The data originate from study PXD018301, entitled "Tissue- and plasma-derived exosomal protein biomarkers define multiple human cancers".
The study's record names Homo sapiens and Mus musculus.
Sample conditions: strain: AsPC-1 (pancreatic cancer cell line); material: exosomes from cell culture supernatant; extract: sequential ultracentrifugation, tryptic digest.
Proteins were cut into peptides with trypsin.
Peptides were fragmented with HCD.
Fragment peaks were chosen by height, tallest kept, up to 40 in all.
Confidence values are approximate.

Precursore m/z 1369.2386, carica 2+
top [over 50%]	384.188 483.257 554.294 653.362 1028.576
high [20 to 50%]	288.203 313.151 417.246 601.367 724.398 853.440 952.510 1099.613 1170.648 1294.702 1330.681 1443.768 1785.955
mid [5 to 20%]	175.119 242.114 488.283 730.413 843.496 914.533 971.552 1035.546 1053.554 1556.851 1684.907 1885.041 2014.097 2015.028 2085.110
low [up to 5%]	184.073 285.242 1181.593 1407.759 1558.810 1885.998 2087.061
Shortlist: {"[Acetyl]-AQAAVAVAEVTQLLC[Carbamidomethyl]AAGGALELAELR": "confident"}
Modified residues: acetylation on the N-terminus and carbamidomethylation on C15
Elemental formula: C118H201N33O39S
Intensity explained: 95%
Bonds covered: 25 of 26
Species: Mus musculus
Precursor neutral mass: 2736.463 Da
Residues whose order the peaks leave open: A1-Q2
Ions assigned: 554.294 b6 | 483.257 b5 | 384.188 b4 | 653.362 b7 | 1028.576 y10 | 724.398 b8 | 1330.681 y13 | 313.151 b3 | 1443.768 y14 | 1294.702 b13 | 853.440 b9 | 952.510 b10 | 1099.613 y11 | 1170.648 y12 | 417.246 y3 | 1785.955 y17 | 601.367 y5 | 288.203 y2 | 1556.851 y15 | 971.552 y9 | 175.119 y1 | 730.413 y6 | 488.283 y4 | 843.496 y7 | 1053.554 b11 | 242.114 b2 | 1035.546 b11-H2O | 1684.907 y16 | 2085.110 y20 | 914.533 y8